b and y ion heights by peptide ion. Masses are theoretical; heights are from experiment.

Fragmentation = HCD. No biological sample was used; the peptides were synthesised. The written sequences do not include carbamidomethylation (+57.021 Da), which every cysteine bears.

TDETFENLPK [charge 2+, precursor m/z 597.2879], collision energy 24
147.113|7 [y1+]
217.082|100 [b2+]
244.166|74 [y2+]
346.124|43 [b3+]
357.250|10 [y3+]
374.205|3 [y6++]
424.729|1 [y7++]
447.172|21 [b4+]
471.293|15 [y4+]
489.251|6 [y8++]
546.764|1 [y9++]
594.241|4 [b5+]
600.335|37 [y5+]
723.283|4 [b6+]
747.404|75 [y6+]
837.326|5 [b7+]
848.451|92 [y7+]
950.410|17 [b8+]
977.494|95 [y8+]
1092.521|17 [y9+]

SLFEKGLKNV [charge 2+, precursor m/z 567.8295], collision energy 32
118.086|8 [y1+]
201.123|86 [b2+]
232.129|47 [y2+]
303.168|10 [b5++]
329.716|4 [y6++]
348.192|27 [b3+]
360.224|28 [y3+]
452.269|5 [b8++]
467.771|63 [y8++]
473.308|5 [y4+]
477.234|14 [b4+]
509.290|41 [b9++]
524.313|18 [y9++]
530.330|29 [y5+]
605.329|6 [b5+]
658.425|54 [y6+]
662.351|20 [b6+]
775.435|38 [b7+]
787.467|44 [y7+]
903.530|27 [b8+]
934.536|100 [y8+]
1017.573|2 [b9+]
1047.620|3 [y9+]

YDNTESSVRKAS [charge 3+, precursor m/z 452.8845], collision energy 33
106.050|6 [y1+]
177.087|5 [y2+]
279.098|32 [b2+]
280.679|1 [y5++]
305.182|7 [y3+]
324.195|5 [y6++]
367.711|25 [y7++]
393.140|4 [b3+]
432.233|17 [y8++]
461.283|15 [y4+]
482.757|47 [y9++]
539.778|44 [y10++]
560.352|15 [y5+]
597.291|66 [y11++]
647.383|33 [y6+]
734.416|100 [y7+]
863.458|48 [y8+]
964.506|17 [y9+]

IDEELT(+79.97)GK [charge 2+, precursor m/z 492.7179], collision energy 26
147.113|2 [y1+]
204.134|7 [y2+]
229.118|54 [b2+]
358.161|7 [b3+]
385.148|7 [y3+]
436.176|1 [y7++]
487.203|5 [b4+]
498.232|8 [y4+]
627.275|11 [y5+]
756.318|43 [y6+]
871.344|100 [y7+]

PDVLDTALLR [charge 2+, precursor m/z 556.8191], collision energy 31
175.119|8 [y1+]
213.087|100 [b2+]
288.203|3 [y2+]
312.155|61 [b3+]
401.287|5 [y3+]
425.239|7 [b4+]
472.324|9 [y4+]
540.266|8 [b5+]
573.372|39 [y5+]
688.399|75 [y6+]
712.351|1 [b7+]
801.483|75 [y7+]
900.551|48 [y8+]
1015.578|45 [y9+]

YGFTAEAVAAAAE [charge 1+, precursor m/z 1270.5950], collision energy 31
368.160|18 [b3+]
469.208|32 [b4+]
540.245|35 [b5+]
669.288|34 [b6+]
740.325|100 [b7+]
839.393|43 [b8+]
910.430|41 [b9+]
981.468|31 [b10+]
1052.505|13 [b11+]

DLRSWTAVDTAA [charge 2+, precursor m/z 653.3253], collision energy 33
161.092|27 [y2+]
229.118|6 [b2+]
262.140|5 [y3+]
385.219|9 [b3+]
415.711|14 [b7++]
465.246|6 [b8++]
472.251|3 [b4+]
476.235|5 [y5+]
573.283|7 [b10++]
658.331|10 [b5+]
759.378|22 [b6+]
830.416|100 [b7+]
929.484|51 [b8+]
1044.511|50 [b9+]
1145.559|9 [b10+]

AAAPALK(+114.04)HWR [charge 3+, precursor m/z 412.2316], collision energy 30
143.081|39 [b2+]
175.119|8 [y1+]
214.119|6 [b3+]
361.198|15 [y2+]
370.701|3 [y4++]
427.243|10 [y5++]
462.762|18 [y6++]
498.257|21 [y3+]
511.288|100 [y7++]
546.807|19 [y8++]
582.325|2 [y9++]
740.395|18 [y4+]
853.479|18 [y5+]
924.516|20 [y6+]
1021.569|5 [y7+]

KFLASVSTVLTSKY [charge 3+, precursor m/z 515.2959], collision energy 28
182.081|24 [y1+]
249.632|2 [y4++]
276.171|1 [b2+]
306.174|14 [y5++]
310.176|13 [y2+]
323.700|3 [b6++]
355.708|4 [y6++]
367.216|5 [b7++]
389.255|3 [b3+]
397.208|23 [y3+]
406.232|2 [y7++]
417.740|2 [b8++]
460.292|6 [b4+]
467.274|3 [b9++]
498.256|77 [y4+]
523.816|2 [b10++]
547.324|21 [b5+]
574.340|4 [b11++]
611.340|100 [y5+]
646.392|26 [b6+]
710.408|18 [y6+]
733.424|10 [b7+]
811.456|7 [y7+]
834.472|30 [b8+]
898.488|8 [y8+]
933.540|25 [b9+]
1046.625|4 [b10+]
1147.672|2 [b11+]
1234.704|2 [b12+]

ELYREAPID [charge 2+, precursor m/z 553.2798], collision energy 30
134.045|17 [y1+]
243.134|4 [b2+]
247.129|4 [y2+]
344.182|30 [y3+]
381.693|25 [b6++]
415.219|2 [y4+]
430.219|38 [b7++]
562.298|2 [b4+]
691.341|7 [b5+]
700.362|5 [y6+]
762.378|100 [b6+]
859.431|5 [b7+]
863.426|21 [y7+]
972.515|11 [b8+]

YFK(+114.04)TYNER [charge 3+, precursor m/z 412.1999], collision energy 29
175.119|34 [y1+]
209.606|1 [y3++]
277.142|2 [b3++]
291.138|2 [y4++]
304.162|24 [y2+]
311.139|11 [b2+]
418.204|91 [y3+]
462.730|10 [y6++]
536.265|6 [y7++]
553.277|6 [b3+]
581.268|65 [y4+]
654.325|3 [b4+]
682.315|100 [y5+]
924.453|3 [y6+]

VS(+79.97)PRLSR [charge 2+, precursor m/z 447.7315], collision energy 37
175.119|35 [y1+]
262.151|14 [y2+]
266.172|1 [y4++]
314.698|100 [y5++]
375.235|50 [y3+]
628.389|6 [y5+]

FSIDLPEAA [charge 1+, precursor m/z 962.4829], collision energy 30
161.092|2 [y2+]
235.108|11 [b2+]
290.135|5 [y3+]
348.192|3 [b3+]
387.187|100 [y4+]
463.219|34 [b4+]
500.271|9 [y5+]
576.303|3 [b5+]
802.398|1 [b7+]
873.435|1 [b8+]